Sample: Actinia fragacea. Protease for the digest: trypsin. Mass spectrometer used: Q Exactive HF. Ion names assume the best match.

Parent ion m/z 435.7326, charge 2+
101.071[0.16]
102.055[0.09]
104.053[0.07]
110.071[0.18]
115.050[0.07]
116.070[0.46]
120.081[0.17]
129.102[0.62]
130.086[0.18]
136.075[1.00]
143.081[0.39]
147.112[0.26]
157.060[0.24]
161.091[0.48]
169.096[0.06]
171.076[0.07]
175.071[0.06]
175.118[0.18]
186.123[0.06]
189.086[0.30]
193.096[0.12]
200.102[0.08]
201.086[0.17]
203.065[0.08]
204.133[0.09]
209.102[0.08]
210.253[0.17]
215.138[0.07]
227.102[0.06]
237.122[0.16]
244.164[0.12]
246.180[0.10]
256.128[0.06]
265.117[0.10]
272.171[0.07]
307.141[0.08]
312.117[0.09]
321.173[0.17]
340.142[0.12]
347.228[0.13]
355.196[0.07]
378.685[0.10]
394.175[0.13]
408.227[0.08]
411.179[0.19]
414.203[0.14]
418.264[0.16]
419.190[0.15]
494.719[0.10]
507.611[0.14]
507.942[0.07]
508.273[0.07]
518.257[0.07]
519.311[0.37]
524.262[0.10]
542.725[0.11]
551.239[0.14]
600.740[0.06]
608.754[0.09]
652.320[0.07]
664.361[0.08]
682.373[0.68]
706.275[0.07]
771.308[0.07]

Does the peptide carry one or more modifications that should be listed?
No modification to report.

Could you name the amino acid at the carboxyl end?
Lysine (K)

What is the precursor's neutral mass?
M = (m/z − 1.00728) × 2 = 869.451 Da.

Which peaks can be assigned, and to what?
y1-H2O at 129.102, y1-NH3 at 130.086, imm(Y) at 136.075, y1 at 147.112, a2 at 161.091, b2-H2O at 171.076, b2 at 189.086, y2 at 246.180, y3 at 347.228, y4 at 418.264, y5 at 519.311, y6-H2O at 664.361, y6 at 682.373

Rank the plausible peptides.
{"STYTATVK": 0.99}

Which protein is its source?
Caldesmon-like isoform X1 (LOC116296751, A0A6P8I7L5, Actinia tenebrosa), residues 754 to 761.

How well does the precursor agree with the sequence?
The computed m/z is 435.7320; the error is therefore +1.4 ppm.